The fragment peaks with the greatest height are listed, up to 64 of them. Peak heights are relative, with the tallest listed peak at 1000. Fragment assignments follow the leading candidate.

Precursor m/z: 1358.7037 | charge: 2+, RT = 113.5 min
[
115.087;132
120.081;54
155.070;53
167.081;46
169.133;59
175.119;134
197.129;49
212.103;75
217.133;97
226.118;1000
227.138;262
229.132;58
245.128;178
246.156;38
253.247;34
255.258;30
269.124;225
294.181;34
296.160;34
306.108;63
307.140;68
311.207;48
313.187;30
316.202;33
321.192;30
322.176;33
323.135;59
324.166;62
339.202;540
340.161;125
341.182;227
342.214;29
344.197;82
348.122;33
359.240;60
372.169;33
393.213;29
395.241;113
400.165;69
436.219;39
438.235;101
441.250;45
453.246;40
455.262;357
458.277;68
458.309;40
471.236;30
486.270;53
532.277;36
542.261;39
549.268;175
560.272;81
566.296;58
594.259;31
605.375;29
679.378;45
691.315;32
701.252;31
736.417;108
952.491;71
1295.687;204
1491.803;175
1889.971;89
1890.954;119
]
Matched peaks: y1 +R = 175.119; y2 +A = 246.156; y3 +L = 359.240; y4 +V = 458.309; y5 +F = 605.375; y6 +M = 736.417; y8 +SE = 952.491; y11 +PFV = 1295.687; y13 +PV = 1491.803; y17 = 1890.954; b2 +[+42.0106]-AL = 227.138; b3 +N = 341.182; b4 +P = 438.235; b5 +Q = 566.296; b6 +L = 679.378; y2-NH3 = 229.132; y3-NH3 = 342.214; b5-NH3 = 549.268; a3 = 313.187; int. PNG = 269.124; int. PVP = 294.181; int. PQL = 339.202; int. NPQ = 340.161; int. VPF = 344.197; int. SEM = 348.122; int. PNGM = 400.165; int. PVPF = 441.250; int. LNPQ = 453.246; int. PQLF = 486.270; int. PFVSE = 560.272; int. PFVSEM = 691.315; imm F = 120.081
Best match: [+42.0106]-ALNPQLFPNGMPVPFVSEMFVLAR [99%]
Precursor mass error: +0.4 ppm | Bond coverage: 15 of 23 | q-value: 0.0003 | Protein match: Uncharacterized protein (KIW84_043309, A0A9D4XH58) | Position in protein: 2-25

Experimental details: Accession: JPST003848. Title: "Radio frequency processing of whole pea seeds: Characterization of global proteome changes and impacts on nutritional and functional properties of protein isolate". The sample was prepared from Lathyrus oleraceus subsp. oleraceus. Conditions of this sample: material: seed protein isolate. The proteins were cleaved with trypsin. Tandem mass spectra were obtained on Q Exactive.